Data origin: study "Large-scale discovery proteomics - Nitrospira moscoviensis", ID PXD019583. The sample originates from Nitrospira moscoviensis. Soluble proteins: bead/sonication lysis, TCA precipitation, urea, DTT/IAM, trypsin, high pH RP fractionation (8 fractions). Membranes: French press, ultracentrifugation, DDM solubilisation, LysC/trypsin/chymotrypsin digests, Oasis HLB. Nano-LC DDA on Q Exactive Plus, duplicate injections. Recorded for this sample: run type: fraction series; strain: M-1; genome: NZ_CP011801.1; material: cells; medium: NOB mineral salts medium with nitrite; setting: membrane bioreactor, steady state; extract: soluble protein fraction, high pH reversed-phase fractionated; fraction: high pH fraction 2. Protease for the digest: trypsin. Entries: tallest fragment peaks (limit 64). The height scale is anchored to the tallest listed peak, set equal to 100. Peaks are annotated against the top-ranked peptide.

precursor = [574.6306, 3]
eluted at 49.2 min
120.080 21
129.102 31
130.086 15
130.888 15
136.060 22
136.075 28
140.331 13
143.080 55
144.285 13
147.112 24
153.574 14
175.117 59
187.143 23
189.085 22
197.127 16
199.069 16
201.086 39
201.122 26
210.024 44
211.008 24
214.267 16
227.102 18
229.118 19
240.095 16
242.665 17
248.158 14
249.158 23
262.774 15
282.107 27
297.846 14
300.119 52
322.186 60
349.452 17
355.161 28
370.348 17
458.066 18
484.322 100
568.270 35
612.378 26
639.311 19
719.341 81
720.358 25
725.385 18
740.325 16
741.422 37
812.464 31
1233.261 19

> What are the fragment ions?
143.080 b2, 175.117 y1, 242.665 y4^2, 355.161 int PEQ, 484.322 y4, 568.270 b6, 612.378 y5, 639.311 b7, 741.422 y6, 812.464 y7

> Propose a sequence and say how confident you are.
AAAPEQAAAEAEQPVLR
Reliability: secure

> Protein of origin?
Putative Guanyl-specific ribonuclease Sa3 (NITMOv2_4608, A0A0K2GJ64), residues 38 to 54.

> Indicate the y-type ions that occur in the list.
y1, y4, y5, y6 and y7.

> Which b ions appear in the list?
b2, b6 and b7.

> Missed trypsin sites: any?
No missed cleavages.